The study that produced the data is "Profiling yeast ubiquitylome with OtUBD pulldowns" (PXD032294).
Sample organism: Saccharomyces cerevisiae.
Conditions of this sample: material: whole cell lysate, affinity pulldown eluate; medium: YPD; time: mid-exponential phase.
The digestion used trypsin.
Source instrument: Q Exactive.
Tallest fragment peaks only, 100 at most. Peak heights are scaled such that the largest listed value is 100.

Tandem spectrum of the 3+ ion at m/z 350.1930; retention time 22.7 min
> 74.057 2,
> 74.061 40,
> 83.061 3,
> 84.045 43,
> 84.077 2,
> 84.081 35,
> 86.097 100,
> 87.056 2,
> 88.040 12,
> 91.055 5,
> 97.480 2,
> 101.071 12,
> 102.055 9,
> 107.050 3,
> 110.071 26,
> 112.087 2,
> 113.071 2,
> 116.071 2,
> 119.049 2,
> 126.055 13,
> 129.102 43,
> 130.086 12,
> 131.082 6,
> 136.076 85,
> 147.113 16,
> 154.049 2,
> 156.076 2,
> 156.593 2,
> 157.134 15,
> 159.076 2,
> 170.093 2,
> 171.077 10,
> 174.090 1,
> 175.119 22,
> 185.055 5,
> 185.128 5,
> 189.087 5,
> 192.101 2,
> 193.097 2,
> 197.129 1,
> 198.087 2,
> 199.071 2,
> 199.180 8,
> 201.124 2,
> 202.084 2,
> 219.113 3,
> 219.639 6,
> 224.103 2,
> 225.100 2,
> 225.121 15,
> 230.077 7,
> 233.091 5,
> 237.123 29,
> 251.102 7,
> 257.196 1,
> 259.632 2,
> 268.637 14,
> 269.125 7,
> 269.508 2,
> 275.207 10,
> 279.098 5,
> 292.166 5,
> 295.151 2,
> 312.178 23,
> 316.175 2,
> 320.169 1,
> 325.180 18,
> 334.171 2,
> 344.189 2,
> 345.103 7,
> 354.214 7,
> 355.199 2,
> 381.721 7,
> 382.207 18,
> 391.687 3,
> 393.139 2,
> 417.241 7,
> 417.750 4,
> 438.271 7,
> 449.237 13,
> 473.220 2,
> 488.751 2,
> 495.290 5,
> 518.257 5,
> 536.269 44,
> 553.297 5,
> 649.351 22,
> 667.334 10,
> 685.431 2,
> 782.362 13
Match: QSAIISHHR
Match confidence: 99%
Modified residues: none; Monoisotopic mass: 1047.5574 Da; Mass error: -0.2 ppm; Matched intensity: 45%; Bond coverage: 7 of 8; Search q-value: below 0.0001; Protein: DNA-directed RNA polymerase I subunit RPA190 (RPA190, P10964); Organism: Saccharomyces cerevisiae; Precursor neutral mass: 1047.557 Da; Order not shown by the fragments: Q1-S2
Assignments: 84.045 (imm. Q-NH3) | 86.097 (imm. L/I) | 101.071 (a1) | 110.071 (imm. H) | 112.087 (imm. R-NH3) | 156.593 (y2^2) | 175.119 (y1) | 198.087 (b2-H2O) | 199.071 (b2-NH3) | 225.121 (y3^2) | 259.632 (y4-H2O^2) | 268.637 (y4^2) | 269.125 (b3-H2O) | 295.151 (y2-NH3) | 312.178 (y2) | 316.175 (y5-H2O^2) | 325.180 (y5^2) | 344.189 (prec-H2O^3) | 381.721 (y6^2) | 382.207 (b4-H2O) | 417.241 (y7^2) | 449.237 (y3) | 495.290 (b5-H2O) | 518.257 (y4-H2O) | 536.269 (y4) | 649.351 (y5)